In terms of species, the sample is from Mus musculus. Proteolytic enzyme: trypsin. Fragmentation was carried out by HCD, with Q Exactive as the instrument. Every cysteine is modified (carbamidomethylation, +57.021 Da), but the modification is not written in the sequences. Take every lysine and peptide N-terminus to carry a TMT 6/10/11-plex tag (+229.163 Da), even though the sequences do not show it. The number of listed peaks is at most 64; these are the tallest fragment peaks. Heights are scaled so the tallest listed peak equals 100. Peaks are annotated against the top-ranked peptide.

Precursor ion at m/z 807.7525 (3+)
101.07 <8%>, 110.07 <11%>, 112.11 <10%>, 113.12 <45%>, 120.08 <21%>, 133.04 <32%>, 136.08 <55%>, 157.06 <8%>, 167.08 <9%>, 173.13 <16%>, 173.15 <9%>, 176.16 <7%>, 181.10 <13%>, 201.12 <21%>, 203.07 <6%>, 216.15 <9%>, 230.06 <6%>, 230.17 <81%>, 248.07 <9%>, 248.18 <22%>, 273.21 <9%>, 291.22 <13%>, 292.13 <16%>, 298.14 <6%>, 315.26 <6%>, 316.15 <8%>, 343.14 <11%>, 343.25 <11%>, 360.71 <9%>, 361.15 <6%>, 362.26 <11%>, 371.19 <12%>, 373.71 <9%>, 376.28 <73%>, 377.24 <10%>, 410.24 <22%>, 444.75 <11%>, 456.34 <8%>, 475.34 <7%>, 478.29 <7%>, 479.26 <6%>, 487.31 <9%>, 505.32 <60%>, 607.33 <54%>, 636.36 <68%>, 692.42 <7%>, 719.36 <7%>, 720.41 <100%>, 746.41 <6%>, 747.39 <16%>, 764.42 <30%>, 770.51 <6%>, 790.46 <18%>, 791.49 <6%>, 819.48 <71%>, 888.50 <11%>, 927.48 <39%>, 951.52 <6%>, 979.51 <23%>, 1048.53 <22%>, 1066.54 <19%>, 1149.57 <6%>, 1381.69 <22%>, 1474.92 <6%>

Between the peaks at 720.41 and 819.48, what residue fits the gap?
Observed difference: 99.07. Matching residue: valine (V). Residue mass: 99.07.

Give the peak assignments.
376.28  y1
505.32  y2
636.36  y3
764.42  y4
927.48  y5
377.24  b1
478.29  b2
607.33  b3
720.41  b4
819.48  b5
979.51  b6
1066.54  b7
1381.69  b10
487.31  y2-H2O
746.41  y4-H2O
747.39  y4-NH3
373.71  y4-H2O 2+
1048.53  b7-H2O
692.42  a4
791.49  a5
951.52  a6
173.13  SL-CO internal
201.12  SL internal
203.07  SD internal
230.06  CS-H2O internal
248.07  CS internal
292.13  YQ internal
298.14  LSD-H2O internal
316.15  LSD internal
343.14  CSL-H2O internal
361.15  CSL internal
101.07  immonium Q
120.08  immonium F
133.04  immonium C(cam)
136.08  immonium Y
230.17  whole tag

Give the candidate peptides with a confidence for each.
FTELVCSLSDIYQMEK
P(correct): 99%

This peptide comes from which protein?
Protein-tyrosine kinase 2-beta (Ptk2b, Q9QVP9), residues 672 to 687.

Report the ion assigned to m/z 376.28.
m/z 376.28 corresponds to y1, i.e. the last residue (K), charge 1+.